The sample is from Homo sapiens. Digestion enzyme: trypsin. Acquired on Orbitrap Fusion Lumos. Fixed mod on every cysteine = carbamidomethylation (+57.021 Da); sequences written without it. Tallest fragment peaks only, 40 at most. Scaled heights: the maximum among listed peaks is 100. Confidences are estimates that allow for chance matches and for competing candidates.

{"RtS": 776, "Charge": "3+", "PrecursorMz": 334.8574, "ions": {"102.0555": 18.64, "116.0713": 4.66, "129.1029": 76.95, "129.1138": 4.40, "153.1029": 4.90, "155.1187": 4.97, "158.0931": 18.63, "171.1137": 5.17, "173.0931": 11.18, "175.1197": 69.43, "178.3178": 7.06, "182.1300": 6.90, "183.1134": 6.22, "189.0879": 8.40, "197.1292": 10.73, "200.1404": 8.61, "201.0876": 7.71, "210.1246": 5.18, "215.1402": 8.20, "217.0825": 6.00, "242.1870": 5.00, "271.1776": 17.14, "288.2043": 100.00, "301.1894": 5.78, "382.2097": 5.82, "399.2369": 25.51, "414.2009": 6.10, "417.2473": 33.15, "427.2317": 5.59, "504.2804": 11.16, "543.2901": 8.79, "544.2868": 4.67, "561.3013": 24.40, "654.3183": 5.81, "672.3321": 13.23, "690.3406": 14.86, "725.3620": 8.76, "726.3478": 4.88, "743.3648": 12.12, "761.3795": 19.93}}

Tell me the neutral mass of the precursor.
The expression (m/z − 1.00728) × 3 evaluates to 1001.550 Da.

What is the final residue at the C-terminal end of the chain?
Residue: arginine (R).

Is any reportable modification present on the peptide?
No, none.

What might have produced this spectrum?
LKAEGSEIR (very high, 98%)

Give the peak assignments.
288.2043: y2; 175.1197: y1; 417.2473: y3; 399.2369: y3-H2O; 561.3013: y5; 761.3795: y7; 102.0555: imm E; 158.0931: y1-NH3; 271.1776: y2-NH3; 690.3406: y6; 672.3321: y6-H2O; 743.3648: y7-H2O; 173.0931: int AE-CO; 504.2804: y4; 543.2901: y5-H2O; 200.1404: int KA; 189.0879: int SE-CO; 201.0876: int AE; 217.0825: int SE; 242.1870: b2; 129.1138: imm R

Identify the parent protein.
Protein disulfide-isomerase (P4HB, P07237), residues 70 to 78.

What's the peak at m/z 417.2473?
The signal at m/z 417.2473 corresponds to y3, namely the last 3 residues (EIR), charge 1+.

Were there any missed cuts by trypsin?
1 (after K2).

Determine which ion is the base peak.
For m/z 288.2043, the assignment is y2: the last 2 residues (IR), charge 1+.